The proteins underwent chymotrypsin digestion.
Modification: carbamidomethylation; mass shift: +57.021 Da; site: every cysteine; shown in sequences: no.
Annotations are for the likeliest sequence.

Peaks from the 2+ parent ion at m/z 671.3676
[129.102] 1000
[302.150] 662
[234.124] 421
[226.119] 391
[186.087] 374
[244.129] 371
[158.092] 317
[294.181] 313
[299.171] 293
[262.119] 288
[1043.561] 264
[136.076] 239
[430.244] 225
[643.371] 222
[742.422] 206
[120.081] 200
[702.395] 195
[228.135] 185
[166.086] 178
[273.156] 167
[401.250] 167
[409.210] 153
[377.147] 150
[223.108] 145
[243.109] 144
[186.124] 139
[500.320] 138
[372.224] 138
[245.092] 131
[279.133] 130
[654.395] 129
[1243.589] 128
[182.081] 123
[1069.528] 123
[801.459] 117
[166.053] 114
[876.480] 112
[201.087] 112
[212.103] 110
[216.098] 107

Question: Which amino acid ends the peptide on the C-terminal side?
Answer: W = tryptophan.

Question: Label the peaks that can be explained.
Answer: 158.092 is a2+ | 186.087 is b2+ | 226.119 is int(VSG-H2O) | 244.129 is int(VSG) | 273.156 is int(SGK) | 299.171 is b3+ | 302.150 is y2+ | 372.224 is int(VSGK) | 401.250 is int(SGKK) | 430.244 is y3+ | 702.395 is y6+ | 801.459 is y7+ | 1043.561 is y9+

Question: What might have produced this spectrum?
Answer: NAINQVSGKKPW, probability 99%